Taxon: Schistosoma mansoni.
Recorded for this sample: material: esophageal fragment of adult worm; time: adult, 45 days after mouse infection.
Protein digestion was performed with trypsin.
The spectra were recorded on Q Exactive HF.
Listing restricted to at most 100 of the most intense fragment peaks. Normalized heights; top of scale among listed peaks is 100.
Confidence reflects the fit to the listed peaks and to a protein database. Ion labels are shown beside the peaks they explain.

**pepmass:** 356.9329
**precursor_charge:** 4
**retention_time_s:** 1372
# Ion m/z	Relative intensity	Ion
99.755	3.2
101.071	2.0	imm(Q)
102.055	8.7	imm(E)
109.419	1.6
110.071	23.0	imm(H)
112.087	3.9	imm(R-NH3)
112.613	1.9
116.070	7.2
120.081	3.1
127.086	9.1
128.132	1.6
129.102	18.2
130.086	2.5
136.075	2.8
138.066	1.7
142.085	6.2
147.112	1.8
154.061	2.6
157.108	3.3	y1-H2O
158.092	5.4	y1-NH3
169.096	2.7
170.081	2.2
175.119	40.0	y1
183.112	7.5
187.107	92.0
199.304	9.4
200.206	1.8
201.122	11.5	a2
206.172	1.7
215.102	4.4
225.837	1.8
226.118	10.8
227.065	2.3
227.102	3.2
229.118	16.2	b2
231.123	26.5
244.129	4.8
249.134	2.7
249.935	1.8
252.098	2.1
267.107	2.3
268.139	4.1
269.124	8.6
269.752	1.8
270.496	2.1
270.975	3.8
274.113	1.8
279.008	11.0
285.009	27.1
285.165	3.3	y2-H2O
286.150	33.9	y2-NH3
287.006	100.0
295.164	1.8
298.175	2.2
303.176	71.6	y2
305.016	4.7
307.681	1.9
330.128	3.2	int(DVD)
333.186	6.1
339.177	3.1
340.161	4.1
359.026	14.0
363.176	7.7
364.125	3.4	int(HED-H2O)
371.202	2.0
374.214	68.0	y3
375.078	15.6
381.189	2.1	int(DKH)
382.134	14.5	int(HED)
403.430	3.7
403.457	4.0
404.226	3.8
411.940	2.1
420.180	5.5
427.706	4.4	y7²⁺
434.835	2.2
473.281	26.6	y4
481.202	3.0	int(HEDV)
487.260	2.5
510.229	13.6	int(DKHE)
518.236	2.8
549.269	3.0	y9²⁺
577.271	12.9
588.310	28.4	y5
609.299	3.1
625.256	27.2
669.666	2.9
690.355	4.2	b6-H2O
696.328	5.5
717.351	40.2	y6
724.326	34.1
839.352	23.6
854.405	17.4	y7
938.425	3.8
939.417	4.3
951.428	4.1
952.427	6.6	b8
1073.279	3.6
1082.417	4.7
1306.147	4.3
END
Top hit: IDVDKHEDVAQR
Match confidence: almost certain
Other contenders: none found
Mods: none; Elemental formula: C59H97N19O22; Calculated mass: 1423.7056 Da; Error: -2.1 ppm; Bonds covered: 9 of 11; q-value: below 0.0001; From protein: Putative thioredoxin-like protein (G4VMK4); Species: Schistosoma mansoni; Measured neutral mass: 1423.702 Da